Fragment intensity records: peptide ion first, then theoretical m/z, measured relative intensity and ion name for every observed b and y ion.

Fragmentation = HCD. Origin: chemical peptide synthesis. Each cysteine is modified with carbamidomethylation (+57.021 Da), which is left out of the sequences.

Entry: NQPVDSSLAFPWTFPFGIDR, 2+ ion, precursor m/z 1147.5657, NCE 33
175.119	24.7 "y1+"
243.109	29.3 "b2+"
290.146	6.3 "y2+"
340.162	9.2 "b3+"
460.251	3.0 "y4+"
554.257	3.3 "b5+"
704.373	39.5 "y6+"
851.441	12.6 "y7+"
912.442	3.8 "b9+"
952.489	9.7 "y8+"
1138.568	4.8 "y9+"
1235.621	100.0 "y10+"
1382.689	21.1 "y11+"
1453.726	16.6 "y12+"
1566.810	7.7 "y13+"

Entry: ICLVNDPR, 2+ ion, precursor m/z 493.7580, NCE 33
175.119	12.2 "y1+"
251.124	0.3 "y4++"
272.172	100.0 "y2+"
274.122	23.6 "b2+"
300.659	0.4 "y5++"
387.199	7.5 "y3+"
387.206	7.5 "b3+"
437.216	0.4 "y7++"
486.274	0.7 "b4+"
501.242	3.6 "y4+"
600.310	10.2 "y5+"
600.317	10.2 "b5+"
713.394	21.5 "y6+"
715.344	0.4 "b6+"
873.425	10.3 "y7+"

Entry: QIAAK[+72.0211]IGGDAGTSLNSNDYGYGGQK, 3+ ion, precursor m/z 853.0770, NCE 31
138.089	0.6 "y2++"
147.113	39.7 "y1+"
195.111	0.7 "y4++"
242.150	30.6 "b2+"
275.171	9.7 "y2+"
313.187	32.1 "b3+"
332.193	25.3 "y3+"
349.216	3.4 "b6++"
377.727	3.3 "b7++"
384.224	36.9 "b4+"
389.214	66.7 "y4+"
463.751	3.0 "b9++"
499.269	10.2 "b10++"
501.220	5.9 "y9++"
527.780	12.0 "b11++"
552.278	38.4 "y5+"
584.340	52.2 "b5+"
609.299	87.1 "y6+"
658.299	2.8 "y12++"
697.424	36.4 "b6+"
752.339	2.8 "y14++"
754.446	11.8 "b7+"
772.362	66.8 "y7+"
887.389	47.0 "y8+"
926.494	16.7 "b9+"
997.531	1.0 "b10+"
1001.432	26.5 "y9+"
1054.553	13.0 "b11+"
1088.464	100.0 "y10+"
1155.600	6.4 "b12+"
1202.507	85.5 "y11+"
1315.591	13.5 "y12+"
1355.717	1.8 "b14+"
1402.623	25.1 "y13+"
1469.759	0.9 "b15+"
1503.671	2.4 "y14+"
1560.693	2.4 "y15+"
1860.799	0.7 "y19+"

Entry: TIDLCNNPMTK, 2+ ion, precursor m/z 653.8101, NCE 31
147.113	47.6 "y1+"
215.139	46.4 "b2+"
248.160	27.9 "y2+"
330.166	53.4 "b3+"
379.201	10.9 "y3+"
432.689	8.7 "y7++"
476.254	48.4 "y4+"
489.231	8.8 "y8++"
590.297	22.7 "y5+"
603.281	1.4 "b5+"
603.286	1.4 "y10++"
704.340	14.0 "y6+"
717.324	1.7 "b6+"
864.370	28.4 "y7+"
977.454	16.1 "y8+"
1092.481	100.0 "y9+"
1160.507	0.5 "b10+"
1205.565	1.4 "y10+"

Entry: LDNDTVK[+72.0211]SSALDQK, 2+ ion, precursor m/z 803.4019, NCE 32
147.113	100.0 "y1+"
229.118	32.5 "b2+"
275.171	28.8 "y2+"
343.161	23.9 "b3+"
390.198	26.3 "y3+"
474.753	20.2 "y8++"
503.282	32.3 "y4+"
559.236	2.3 "b5+"
574.320	17.6 "y5+"
658.304	4.5 "b6+"
661.352	25.3 "y6+"
689.346	62.6 "y12++"
748.384	60.8 "y7+"
858.420	2.5 "b7+"
948.500	47.4 "y8+"
1047.568	15.1 "y9+"
1103.521	3.5 "b10+"
1148.616	19.8 "y10+"

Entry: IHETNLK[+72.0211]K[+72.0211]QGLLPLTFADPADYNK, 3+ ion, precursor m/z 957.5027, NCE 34
147.113	11.3 "y1+"
251.150	13.3 "b2+"
261.156	8.2 "y2+"
380.193	6.7 "b3+"
424.219	14.0 "y3+"
481.241	4.4 "b4+"
539.246	8.8 "y4+"
554.803	5.8 "b8++"
595.283	13.1 "b5+"
610.283	2.9 "y5+"
618.833	2.3 "b9++"
647.344	22.2 "b10++"
676.330	4.6 "y12++"
703.886	4.4 "b11++"
707.336	100.0 "y6+"
732.872	1.8 "y13++"
822.363	15.3 "y7+"
893.400	12.9 "y8+"
908.484	40.6 "b7+"
1040.468	17.8 "y9+"
1108.600	20.4 "b8+"
1141.516	27.6 "y10+"
1236.658	9.6 "b9+"
1254.600	4.3 "y11+"
1293.680	23.3 "b10+"
1351.653	50.9 "y12+"
1406.764	18.0 "b11+"
1464.737	5.2 "y13+"
1519.848	13.3 "b12+"
1634.842	2.5 "y15+"

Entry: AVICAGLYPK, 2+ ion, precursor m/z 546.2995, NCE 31
147.113	45.7 "y1+"
171.113	97.5 "b2+"
244.166	100.0 "y2+"
284.197	19.0 "b3+"
404.705	15.7 "y7++"
407.229	41.2 "y3+"
444.228	1.8 "b4+"
461.247	12.7 "y8++"
515.265	10.4 "b5+"
520.313	8.3 "y4+"
572.286	5.4 "b6+"
577.334	24.6 "y5+"
648.372	71.1 "y6+"
685.370	3.1 "b7+"
808.402	97.6 "y7+"
848.433	1.2 "b8+"
921.486	77.1 "y8+"

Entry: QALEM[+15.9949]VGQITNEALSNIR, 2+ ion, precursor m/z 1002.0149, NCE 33
175.119	3.0 "y1+"
313.187	1.0 "b3+"
589.265	0.4 "b5+"
688.333	0.4 "b6+"
707.886	7.3 "y13++"
1087.545	0.3 "b10+"
1258.675	0.3 "y11+"
1414.765	100.0 "y13+"

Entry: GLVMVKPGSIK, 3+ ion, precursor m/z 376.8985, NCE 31
147.113	29.7 "y1+"
171.113	50.8 "b2+"
251.155	17.7 "y5++"
260.197	7.4 "y2+"
270.181	11.1 "b3+"
315.203	5.9 "y6++"
347.229	1.9 "y3+"
364.737	11.9 "y7++"
401.222	12.8 "b4+"
404.250	8.9 "y4+"
430.257	74.6 "y8++"
479.791	77.5 "y9++"
500.290	5.2 "b5+"
501.303	100.0 "y5+"
629.398	32.2 "y6+"
728.466	44.5 "y7+"
782.459	0.4 "b8+"
859.507	5.6 "y8+"

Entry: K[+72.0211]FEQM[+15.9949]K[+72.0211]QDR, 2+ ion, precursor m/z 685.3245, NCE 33
175.119	44.1 "y1+"
290.146	25.3 "y2+"
348.192	54.4 "b2+"
383.182	2.4 "y5++"
418.204	31.7 "y3+"
477.234	40.6 "b3+"
511.732	1.1 "y7++"
585.266	4.5 "y8++"
598.269	1.6 "b8++"
605.293	8.0 "b4+"
618.321	43.8 "y4+"
752.328	4.4 "b5+"
765.356	30.4 "y5+"
893.415	43.0 "y6+"
952.444	1.4 "b6+"
1022.457	100.0 "y7+"
1169.526	46.5 "y8+"

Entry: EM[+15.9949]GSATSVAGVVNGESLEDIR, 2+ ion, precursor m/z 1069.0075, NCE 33
175.119	36.0 "y1+"
288.203	86.0 "y2+"
403.230	7.9 "y3+"
421.139	10.1 "b4+"
732.389	17.8 "y6+"
918.453	15.7 "y8+"
1032.496	38.5 "y9+"
1131.564	60.5 "y10+"
1230.632	13.5 "y11+"
1287.654	79.1 "y12+"
1358.691	100.0 "y13+"
1457.759	21.7 "y14+"
1544.792	29.2 "y15+"
1645.839	20.3 "y16+"
1716.876	10.9 "y17+"

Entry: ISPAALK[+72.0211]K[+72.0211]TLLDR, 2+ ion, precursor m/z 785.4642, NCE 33
175.119	40.8 "y1+"
201.123	13.7 "b2+"
290.146	20.1 "y2+"
298.176	3.3 "b3+"
369.213	4.8 "b4+"
403.230	20.1 "y3+"
440.250	19.7 "b5+"
509.301	13.0 "y7++"
516.314	19.2 "y4+"
553.334	19.7 "b6+"
565.843	6.7 "y8++"
584.353	8.4 "b10++"
601.361	4.0 "y9++"
617.362	52.8 "y5+"
636.880	3.0 "y10++"
685.406	96.8 "y11++"
728.922	7.2 "y12++"
753.451	10.2 "b7+"
817.478	92.4 "y6+"
953.567	1.6 "b8+"
1017.594	100.0 "y7+"
1130.678	85.3 "y8+"
1201.715	96.7 "y9+"
1272.752	42.6 "y10+"
1369.805	44.3 "y11+"
1456.837	7.2 "y12+"

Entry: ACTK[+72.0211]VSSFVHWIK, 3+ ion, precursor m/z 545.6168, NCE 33
147.113	38.4 "y1+"
260.197	18.2 "y2+"
292.171	11.9 "y4++"
341.705	3.5 "y5++"
415.240	6.4 "y6++"
446.276	38.2 "y3+"
458.756	10.8 "y7++"
502.272	25.6 "y8++"
551.806	18.0 "y9++"
583.335	62.3 "y4+"
651.864	14.6 "y10++"
682.404	27.7 "y5+"
702.388	20.3 "y11++"
744.869	8.3 "b12++"
829.472	20.7 "y6+"
916.504	32.9 "y7+"
1003.536	100.0 "y8+"
1102.604	62.3 "y9+"
1302.720	3.8 "y10+"

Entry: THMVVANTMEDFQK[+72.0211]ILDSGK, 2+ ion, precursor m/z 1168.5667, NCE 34
147.113	14.1 "y1+"
204.134	19.8 "y2+"
239.114	78.8 "b2+"
291.166	18.2 "y3+"
370.154	100.0 "b3+"
406.193	13.7 "y4+"
469.223	26.1 "b4+"
519.277	18.7 "y5+"
568.291	15.5 "b5+"
632.361	12.7 "y6+"
639.328	6.5 "b6+"
832.477	7.6 "y7+"